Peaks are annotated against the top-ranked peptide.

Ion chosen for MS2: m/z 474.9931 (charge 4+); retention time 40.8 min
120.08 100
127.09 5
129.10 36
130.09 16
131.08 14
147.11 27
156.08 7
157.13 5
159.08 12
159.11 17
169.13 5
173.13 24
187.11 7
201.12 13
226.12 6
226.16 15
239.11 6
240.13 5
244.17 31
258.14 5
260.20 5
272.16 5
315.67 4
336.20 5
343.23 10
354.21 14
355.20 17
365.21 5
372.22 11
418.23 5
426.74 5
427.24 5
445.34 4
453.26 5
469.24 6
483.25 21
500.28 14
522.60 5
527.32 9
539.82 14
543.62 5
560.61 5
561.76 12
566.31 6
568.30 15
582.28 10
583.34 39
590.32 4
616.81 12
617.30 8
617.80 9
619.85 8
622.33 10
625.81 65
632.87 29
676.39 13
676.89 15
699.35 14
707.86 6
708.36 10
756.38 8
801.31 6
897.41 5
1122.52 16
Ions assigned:
  120.08 imm F
  129.10 y1-H2O
  130.09 y1-NH3
  147.11 y1
  226.12 b4-H2O++
  226.16 b2
  244.17 y2
  315.67 y5-NH3++
  336.20 b3-H2O
  354.21 b3
  355.20 y3-NH3
  372.22 y3
  426.74 b7++
  469.24 b4
  483.25 y4-NH3
  500.28 y4
  568.30 b10++
  616.81 b11-H2O++
  617.30 b11-NH3++
  617.80 b11-NH3++ M+1
  625.81 b11++
  699.35 b12++
Top hit: KPQDNLRPEGDFQQPK
Posterior probability: 0.99
Modifications: none; Elemental formula: C82H129N25O27; Precursor mass error: -3.0 ppm; Matched intensity: 53%; Bond coverage: 10 of 15; Precursor neutral mass: 1895.943 Da; Order not shown by the fragments: K1-P2, N5-R7, P8-G10

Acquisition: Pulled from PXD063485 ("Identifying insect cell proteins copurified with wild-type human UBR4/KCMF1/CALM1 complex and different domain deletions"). organism=Trichoplusia ni. Conditions of this sample: strain: High Five cells; material: purified recombinant human UBR4/KCMF1/CALM1 complex with copurified insect proteins; extract: HisTrap affinity and size-exclusion purification. The peptides come from proteins digested with trypsin. Run on Orbitrap Exploris 480, fragmented with HCD.